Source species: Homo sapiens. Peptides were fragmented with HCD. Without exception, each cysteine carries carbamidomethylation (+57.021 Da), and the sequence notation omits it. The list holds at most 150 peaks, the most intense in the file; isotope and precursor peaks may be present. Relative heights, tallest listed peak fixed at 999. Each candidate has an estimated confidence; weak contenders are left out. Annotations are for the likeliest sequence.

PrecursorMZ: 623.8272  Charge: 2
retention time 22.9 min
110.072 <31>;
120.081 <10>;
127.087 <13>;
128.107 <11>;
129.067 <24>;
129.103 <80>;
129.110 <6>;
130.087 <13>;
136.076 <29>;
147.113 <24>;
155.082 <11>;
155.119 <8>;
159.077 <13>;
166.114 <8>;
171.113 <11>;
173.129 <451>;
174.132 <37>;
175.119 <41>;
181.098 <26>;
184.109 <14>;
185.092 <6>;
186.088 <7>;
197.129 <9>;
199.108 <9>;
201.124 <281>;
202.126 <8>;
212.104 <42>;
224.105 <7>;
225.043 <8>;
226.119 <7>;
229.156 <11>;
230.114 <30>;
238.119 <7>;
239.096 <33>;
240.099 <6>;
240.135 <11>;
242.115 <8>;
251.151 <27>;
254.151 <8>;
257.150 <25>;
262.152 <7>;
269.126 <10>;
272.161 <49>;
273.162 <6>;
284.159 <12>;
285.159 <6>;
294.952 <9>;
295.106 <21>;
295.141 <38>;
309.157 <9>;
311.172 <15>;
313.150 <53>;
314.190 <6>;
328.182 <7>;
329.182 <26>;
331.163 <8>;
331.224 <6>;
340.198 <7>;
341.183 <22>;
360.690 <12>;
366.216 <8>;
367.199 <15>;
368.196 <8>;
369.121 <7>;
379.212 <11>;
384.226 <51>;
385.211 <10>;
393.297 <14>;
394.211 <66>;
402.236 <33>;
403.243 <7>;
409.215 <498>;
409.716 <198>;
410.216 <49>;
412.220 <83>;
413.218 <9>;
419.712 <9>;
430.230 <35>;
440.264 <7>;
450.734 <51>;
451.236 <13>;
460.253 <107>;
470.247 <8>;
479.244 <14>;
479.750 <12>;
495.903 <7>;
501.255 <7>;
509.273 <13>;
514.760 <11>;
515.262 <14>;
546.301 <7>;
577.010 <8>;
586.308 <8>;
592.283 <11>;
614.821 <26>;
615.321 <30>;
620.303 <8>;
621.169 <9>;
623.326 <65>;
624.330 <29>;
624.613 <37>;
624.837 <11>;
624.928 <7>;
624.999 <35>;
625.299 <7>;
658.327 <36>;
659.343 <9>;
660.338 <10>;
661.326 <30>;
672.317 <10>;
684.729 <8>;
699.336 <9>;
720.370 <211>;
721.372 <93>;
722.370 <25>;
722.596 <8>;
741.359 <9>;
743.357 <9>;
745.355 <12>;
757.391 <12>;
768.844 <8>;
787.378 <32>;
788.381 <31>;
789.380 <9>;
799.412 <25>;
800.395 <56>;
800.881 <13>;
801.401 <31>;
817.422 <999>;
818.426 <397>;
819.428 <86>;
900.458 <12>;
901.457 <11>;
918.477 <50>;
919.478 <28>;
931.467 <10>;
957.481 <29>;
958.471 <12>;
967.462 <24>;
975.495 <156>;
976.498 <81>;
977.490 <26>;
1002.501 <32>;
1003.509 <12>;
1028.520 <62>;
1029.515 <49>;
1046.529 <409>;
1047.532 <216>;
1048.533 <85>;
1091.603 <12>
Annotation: y1+ = 175.119 | y2+ = 262.152 | y4+ = 460.253 | y6+ = 720.370 | y6++ = 360.690 | y7+ = 817.422 | y7++ = 409.215 | y8+ = 918.477 | y9+ = 975.495 | y10+ = 1046.529 | b2+ = 201.124 | b3+ = 272.161 | b4+ = 329.182 | b5+ = 430.230 | y7-H2O+ = 799.412 | y7-NH3+ = 800.395 | y8-H2O+ = 900.458 | y8-H2O++ = 450.734 | y9-H2O+ = 957.481 | y9-NH3+ = 958.471 | y9-H2O++ = 479.244 | y10-H2O+ = 1028.520 | y10-H2O++ = 514.760 | b3-H2O+ = 254.151 | b4-H2O+ = 311.172 | b5-H2O+ = 412.220 | b6-H2O+ = 509.273 | a2+ = 173.129 | a5+ = 402.236 | parent-H2O++ = 614.821 | int AG = 129.067 | int GT = 159.077 | int VA = 171.113 | int TP-H2O = 181.098 | int TP = 199.108 | int AGT-H2O = 212.104 | int AGT = 230.114 | Imm-Y = 136.076 | a2+ iso1 = 174.132 | b2+ iso1 = 202.126 | b3+ iso1 = 273.162 | a5+ iso1 = 403.243 | y7++ iso1 = 409.716 | y7++ iso2 = 410.216 | y8-H2O++ iso1 = 451.236 | y9-H2O++ iso1 = 479.750 | parent-H2O++ iso1 = 615.321 | y6+ iso1 = 721.372 | y6+ iso2 = 722.370 | y7-NH3+ iso1 = 801.401 | y7+ iso1 = 818.426 | y7+ iso2 = 819.428 | y8-H2O+ iso1 = 901.457 | y8+ iso1 = 919.478 | y9+ iso1 = 976.498 | y10-H2O+ iso1 = 1029.515 | y10+ iso1 = 1047.532 | y10+ iso2 = 1048.533
ID: TVAGTPPYPTSR (almost certain, 99%)
Chemical formula: C55H87N15O18
Monoisotopic mass: 1245.6354 Da
Mass error: +3.6 ppm
Explained intensity: 79%